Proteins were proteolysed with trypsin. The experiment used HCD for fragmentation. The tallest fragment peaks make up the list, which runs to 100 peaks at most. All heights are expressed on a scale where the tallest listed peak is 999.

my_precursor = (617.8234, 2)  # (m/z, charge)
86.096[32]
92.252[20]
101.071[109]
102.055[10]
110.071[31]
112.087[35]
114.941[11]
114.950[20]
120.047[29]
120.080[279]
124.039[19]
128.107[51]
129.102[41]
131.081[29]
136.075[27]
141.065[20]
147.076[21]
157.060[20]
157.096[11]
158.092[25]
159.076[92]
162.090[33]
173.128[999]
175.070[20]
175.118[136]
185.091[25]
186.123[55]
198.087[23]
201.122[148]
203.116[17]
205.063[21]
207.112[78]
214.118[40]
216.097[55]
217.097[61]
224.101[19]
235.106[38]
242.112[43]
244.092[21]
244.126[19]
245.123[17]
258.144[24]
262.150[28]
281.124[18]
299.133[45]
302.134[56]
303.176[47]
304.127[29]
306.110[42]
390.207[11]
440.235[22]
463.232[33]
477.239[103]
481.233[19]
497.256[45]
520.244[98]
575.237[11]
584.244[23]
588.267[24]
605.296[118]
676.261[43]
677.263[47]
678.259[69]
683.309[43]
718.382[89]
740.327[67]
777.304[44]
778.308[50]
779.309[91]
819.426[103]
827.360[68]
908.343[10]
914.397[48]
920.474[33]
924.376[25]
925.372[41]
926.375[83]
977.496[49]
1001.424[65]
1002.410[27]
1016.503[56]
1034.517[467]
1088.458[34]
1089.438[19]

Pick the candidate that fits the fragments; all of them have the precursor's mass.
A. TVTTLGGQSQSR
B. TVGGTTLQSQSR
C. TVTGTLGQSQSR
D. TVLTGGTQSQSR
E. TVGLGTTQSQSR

B - TVGGTTLQSQSR.

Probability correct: 99%
Assignments:
175.12  y(1)
262.15  y(2)
390.21  y(3)
477.24  y(4)
605.30  y(5)
718.38  y(6)
819.43  y(7)
920.47  y(8)
977.50  y(9)
1034.52  y(10)
201.12  b(2)
258.14  b(3)
158.09  y(1)-NH3
245.12  y(2)-NH3
588.27  y(5)-NH3
1016.50  y(10)-H2O
173.13  a(2)
129.10  internal VG-CO
131.08  internal GT-CO
141.07  internal GT-H2O
157.10  internal VG
159.08  internal GT
198.09  internal QS-H2O
214.12  internal VGG
216.10  internal QS
86.10  imm(L/I)
101.07  imm(Q)
112.09  imm(R-NH3)